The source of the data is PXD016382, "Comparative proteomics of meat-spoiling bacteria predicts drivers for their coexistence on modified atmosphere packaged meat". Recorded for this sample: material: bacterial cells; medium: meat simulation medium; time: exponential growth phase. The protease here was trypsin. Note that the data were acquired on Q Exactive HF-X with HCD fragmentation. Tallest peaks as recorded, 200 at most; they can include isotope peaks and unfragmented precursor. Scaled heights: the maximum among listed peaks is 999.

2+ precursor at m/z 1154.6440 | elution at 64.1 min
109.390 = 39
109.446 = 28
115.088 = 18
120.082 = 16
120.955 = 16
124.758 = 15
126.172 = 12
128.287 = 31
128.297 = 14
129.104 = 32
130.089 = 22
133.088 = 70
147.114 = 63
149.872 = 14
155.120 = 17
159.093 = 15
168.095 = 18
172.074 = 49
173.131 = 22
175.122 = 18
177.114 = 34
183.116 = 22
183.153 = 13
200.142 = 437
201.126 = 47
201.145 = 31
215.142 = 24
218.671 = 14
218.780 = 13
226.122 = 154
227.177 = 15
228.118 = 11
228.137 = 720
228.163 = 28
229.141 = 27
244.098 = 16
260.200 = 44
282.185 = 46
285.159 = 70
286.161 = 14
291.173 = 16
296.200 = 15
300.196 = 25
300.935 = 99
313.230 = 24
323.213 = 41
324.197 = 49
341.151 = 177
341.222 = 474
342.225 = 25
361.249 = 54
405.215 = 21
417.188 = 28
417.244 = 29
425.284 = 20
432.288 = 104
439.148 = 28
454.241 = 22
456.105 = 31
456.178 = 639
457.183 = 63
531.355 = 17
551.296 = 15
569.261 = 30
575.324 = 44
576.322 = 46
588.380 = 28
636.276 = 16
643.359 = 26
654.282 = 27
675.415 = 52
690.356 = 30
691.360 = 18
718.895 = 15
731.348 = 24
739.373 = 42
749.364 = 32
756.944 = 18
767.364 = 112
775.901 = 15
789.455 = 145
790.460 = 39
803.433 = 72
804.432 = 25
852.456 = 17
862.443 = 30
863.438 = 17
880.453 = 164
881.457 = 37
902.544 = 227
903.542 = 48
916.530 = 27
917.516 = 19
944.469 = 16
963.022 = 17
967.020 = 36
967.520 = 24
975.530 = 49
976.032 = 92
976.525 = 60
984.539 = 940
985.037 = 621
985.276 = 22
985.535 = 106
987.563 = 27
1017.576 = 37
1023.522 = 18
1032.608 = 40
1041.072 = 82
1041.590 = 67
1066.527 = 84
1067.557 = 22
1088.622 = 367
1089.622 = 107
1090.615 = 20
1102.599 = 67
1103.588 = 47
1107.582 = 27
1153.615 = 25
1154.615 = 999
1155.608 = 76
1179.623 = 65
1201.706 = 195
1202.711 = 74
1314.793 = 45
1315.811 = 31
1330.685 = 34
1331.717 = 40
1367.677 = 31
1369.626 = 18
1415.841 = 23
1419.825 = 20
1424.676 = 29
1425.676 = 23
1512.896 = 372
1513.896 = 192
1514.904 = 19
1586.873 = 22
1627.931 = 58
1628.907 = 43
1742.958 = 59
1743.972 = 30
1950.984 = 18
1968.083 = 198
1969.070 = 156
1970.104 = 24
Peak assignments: 984.539 -> y18^2, 228.137 -> b2, 456.178 -> int. PQDD, 985.037 -> y18^2 M+1, 341.222 -> b3, 200.142 -> a2, 1512.896 -> y14, 1088.622 -> y10, 902.544 -> y9, 1968.083 -> y18, 1201.706 -> y11, 1513.896 -> y14 M+1, 341.151 -> int. PQD, 1969.070 -> y18 M+1, 226.122 -> int. PQ, 789.455 -> y8, 1089.622 -> y10 M+1, 985.535 -> y18^2 M+2, 432.288 -> y4, 976.032 -> y18-NH3^2, 1041.072 -> y19^2, 1202.711 -> y11 M+1, 147.114 -> y1, 457.183 -> int. PQDD M+1, 1742.958 -> y16, 1627.931 -> y15, 361.249 -> y3, 675.415 -> y7, 324.197 -> b3-NH3, 975.530 -> y18-H2O^2, 903.542 -> y9 M+1, 1314.793 -> y12, 260.200 -> y2, 323.213 -> b3-H2O, 790.460 -> y8 M+1, 129.104 -> y1-H2O, 201.145 -> a2 M+1, 1743.972 -> y16 M+1, 588.380 -> y6, 654.282 -> int. PQDDPT, 1107.582 -> b10, 229.141 -> b2 M+1, 342.225 -> b3 M+1, 215.142 -> int. TL, 313.230 -> a3, 1415.841 -> y13, 130.089 -> y1-NH3, 425.284 -> int. PTLL, 1514.904 -> y14 M+2, 756.944 -> y14^2, 531.355 -> y5, 244.098 -> int. QD, 227.177 -> int. LI, 159.093 -> imm W
Proposed peptide: NLIPQDDPTLLWINSGVATLK (prob. 99%)
Bonds covered: 18 of 20